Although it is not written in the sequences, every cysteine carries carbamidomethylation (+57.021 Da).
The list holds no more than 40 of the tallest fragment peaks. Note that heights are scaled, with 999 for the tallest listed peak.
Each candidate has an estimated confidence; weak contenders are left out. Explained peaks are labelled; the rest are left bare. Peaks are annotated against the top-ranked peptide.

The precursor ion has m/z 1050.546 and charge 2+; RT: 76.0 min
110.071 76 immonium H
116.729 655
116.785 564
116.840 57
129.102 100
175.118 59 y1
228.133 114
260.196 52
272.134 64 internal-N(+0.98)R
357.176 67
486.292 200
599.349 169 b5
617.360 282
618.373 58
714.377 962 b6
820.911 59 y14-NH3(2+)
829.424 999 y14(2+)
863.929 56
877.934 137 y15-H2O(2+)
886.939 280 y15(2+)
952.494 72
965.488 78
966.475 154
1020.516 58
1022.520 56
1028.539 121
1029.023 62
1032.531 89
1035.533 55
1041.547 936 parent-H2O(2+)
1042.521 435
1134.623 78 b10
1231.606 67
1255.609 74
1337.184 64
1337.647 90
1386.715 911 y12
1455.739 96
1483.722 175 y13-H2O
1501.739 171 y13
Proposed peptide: LTLN(+0.98)RN(+0.98)GLHLPSYSPYPR [very likely]
Matched intensity: 57%; Bonds covered: 6 of 17; Measured neutral mass: 2099.077 Da; Order taken from the database: L1-L3, G7-L10, P11-P17

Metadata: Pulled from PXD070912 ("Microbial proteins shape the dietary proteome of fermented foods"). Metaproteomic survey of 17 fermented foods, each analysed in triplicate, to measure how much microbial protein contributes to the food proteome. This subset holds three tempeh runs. Sample conditions: material: tempeh; extract: SDS lysate, S-Trap tryptic peptides. Proteins were cut into peptides with trypsin. The instrument in this experiment was Orbitrap Exploris 480; ions were fragmented by HCD.